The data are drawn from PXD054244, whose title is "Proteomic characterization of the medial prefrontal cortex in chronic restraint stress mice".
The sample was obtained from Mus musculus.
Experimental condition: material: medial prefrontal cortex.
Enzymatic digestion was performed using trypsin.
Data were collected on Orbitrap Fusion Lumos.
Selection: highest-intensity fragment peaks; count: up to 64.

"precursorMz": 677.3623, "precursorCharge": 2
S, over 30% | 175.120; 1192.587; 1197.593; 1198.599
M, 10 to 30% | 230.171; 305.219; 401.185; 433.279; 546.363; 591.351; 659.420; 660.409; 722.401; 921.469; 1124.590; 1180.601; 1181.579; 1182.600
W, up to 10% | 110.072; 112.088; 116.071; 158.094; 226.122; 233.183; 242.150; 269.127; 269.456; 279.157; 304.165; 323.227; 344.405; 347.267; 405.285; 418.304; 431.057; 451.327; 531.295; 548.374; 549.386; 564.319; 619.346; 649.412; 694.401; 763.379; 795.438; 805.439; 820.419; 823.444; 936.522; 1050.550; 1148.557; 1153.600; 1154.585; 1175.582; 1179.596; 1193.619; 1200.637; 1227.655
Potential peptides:
  (+304.21)-QTGMTLNER - 98%
Molecular formula: C49[13C]7H97N15[15N]2O19S; Mass error: +4.3 ppm; Intensity explained: 30%; Bond coverage: 8 of 8; Source protein: UAP56-interacting factor (Fyttd1, Q91Z49); Location: 285-293; Organism: Mus musculus; Neutral mass: 1352.710 Da; Residues the ladder does not order: none
Ions assigned: 112.088 [immonium R-NH3]; 158.094 [y(1)-NH3]; 175.120 [y(1)]; 304.165 [y(2)]; 305.219 [whole tag]; 401.185 [y(3)-NH3]; 405.285 [a(1)]; 433.279 [b(1)]; 531.295 [y(4)]; 591.351 [b(3)]; 722.401 [b(4)]; 763.379 [y(6)]; 795.438 [a(5)]; 805.439 [b(5)-H2O]; 820.419 [y(7)]; 823.444 [b(5)]; 921.469 [y(8)]; 936.522 [b(6)]; 1050.550 [b(7)]; 1179.596 [b(8)]